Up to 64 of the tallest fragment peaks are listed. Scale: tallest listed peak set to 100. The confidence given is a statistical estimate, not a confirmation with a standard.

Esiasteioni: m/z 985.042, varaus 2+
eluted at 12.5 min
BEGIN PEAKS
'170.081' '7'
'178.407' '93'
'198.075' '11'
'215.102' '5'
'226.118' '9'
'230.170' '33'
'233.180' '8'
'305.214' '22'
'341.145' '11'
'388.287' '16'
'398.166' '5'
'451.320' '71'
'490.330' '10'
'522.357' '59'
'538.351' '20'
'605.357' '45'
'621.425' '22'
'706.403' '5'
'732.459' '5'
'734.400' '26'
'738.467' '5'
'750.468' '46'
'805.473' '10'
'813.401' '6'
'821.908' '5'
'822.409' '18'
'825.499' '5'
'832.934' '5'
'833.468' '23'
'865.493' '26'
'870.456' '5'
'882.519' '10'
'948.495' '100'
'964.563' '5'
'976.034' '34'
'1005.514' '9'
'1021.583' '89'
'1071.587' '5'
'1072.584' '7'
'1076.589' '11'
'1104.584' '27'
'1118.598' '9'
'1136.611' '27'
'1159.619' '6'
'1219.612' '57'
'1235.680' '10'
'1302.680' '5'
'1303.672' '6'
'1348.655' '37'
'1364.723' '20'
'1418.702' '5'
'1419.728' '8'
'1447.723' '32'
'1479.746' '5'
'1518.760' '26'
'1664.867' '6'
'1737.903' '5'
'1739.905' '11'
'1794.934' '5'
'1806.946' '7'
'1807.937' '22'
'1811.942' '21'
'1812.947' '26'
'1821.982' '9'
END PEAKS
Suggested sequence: K[TMTpro]GDEVDGVDEVAK[TMTpro] (98%)
PTMs: a TMTpro tag on K1 and a TMTpro tag on K13; Chemical formula: C72[13C]14H143N17[15N]4O30; Intensity explained: 68%; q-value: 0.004; From protein: Poly [ADP-ribose] polymerase 1 (PARP1, P09874); Protein's organism: Homo sapiens; Neutral mass: 1968.069 Da; Residues the ladder does not order: K1-G2
Fragment matches: {"b6": 948.495, "y7": 1021.583, "y1": 451.320, "y2": 522.357, "b9": 1219.612, "y4": 750.468, "b3": 605.357, "b10": 1348.655, "prec-H2O(2+)": 976.034, "b11": 1447.723, "y8": 1136.611, "b8": 1104.584, "b4": 734.400, "y5": 865.493, "b12": 1518.760, "b5": 833.468, "tag ion": 305.214, "y3": 621.425, "y10": 1364.723, "a8": 1076.589, "a5": 805.473, "y9": 1235.680, "b2": 490.330, "b7": 1005.514, "y8-H2O": 1118.598, "a11": 1419.728, "y4-H2O": 732.459, "VD internal": 215.102, "a4": 706.403, "y11": 1479.746, "y6": 964.563}

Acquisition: Sampled organism(s): Homo sapiens. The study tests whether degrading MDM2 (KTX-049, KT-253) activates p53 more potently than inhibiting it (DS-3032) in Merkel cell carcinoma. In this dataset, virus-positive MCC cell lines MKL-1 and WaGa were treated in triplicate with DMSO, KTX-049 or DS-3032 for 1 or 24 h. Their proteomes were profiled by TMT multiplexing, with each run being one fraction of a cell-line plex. For digestion, trypsin was used. Data were collected with HCD fragmentation on Orbitrap Fusion Lumos.